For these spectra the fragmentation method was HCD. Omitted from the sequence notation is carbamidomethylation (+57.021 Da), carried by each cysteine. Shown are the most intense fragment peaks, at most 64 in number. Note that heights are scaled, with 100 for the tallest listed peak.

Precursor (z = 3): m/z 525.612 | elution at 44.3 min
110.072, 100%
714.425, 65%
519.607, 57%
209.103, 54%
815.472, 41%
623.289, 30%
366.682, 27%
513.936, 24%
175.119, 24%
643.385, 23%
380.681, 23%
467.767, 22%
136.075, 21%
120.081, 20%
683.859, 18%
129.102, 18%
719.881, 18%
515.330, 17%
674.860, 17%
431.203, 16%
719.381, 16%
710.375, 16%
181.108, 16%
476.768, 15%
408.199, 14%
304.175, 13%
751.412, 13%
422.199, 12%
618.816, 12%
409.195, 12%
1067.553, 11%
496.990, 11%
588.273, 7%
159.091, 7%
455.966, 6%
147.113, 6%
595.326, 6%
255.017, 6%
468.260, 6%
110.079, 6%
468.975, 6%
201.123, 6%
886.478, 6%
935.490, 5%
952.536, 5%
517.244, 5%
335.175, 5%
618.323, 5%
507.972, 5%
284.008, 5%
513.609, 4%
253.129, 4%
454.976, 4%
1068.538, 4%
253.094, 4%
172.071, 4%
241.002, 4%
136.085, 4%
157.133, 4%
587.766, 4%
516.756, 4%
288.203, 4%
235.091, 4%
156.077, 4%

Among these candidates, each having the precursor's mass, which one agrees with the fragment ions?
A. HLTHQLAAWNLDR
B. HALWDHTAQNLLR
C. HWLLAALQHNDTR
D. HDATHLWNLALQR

Answer: B

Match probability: 99%
Ion assignments: imm(H) at 110.072 | imm(W) at 159.091 | y1 at 175.119 | a2 at 181.108 | b2 at 209.103 | int. DH at 253.094 | y2 at 288.203 | b3-H2O at 304.175 | b6++ at 380.681 | b7-H2O++ at 422.199 | b7++ at 431.203 | y8-H2O++ at 467.767 | y8-NH3++ at 468.260 | y8++ at 476.768 | y4 at 515.330 | prec-H2O+++ at 519.607 | b10++ at 587.766 | y10-H2O++ at 618.323 | y10-NH3++ at 618.816 | b5 at 623.289 | y5 at 643.385 | y11-H2O++ at 674.860 | y11++ at 683.859 | y12-H2O++ at 710.375 | y6 at 714.425 | y12++ at 719.381 | y12++ iso1 at 719.881 | y7 at 815.472 | y8 at 952.536 | y9 at 1067.553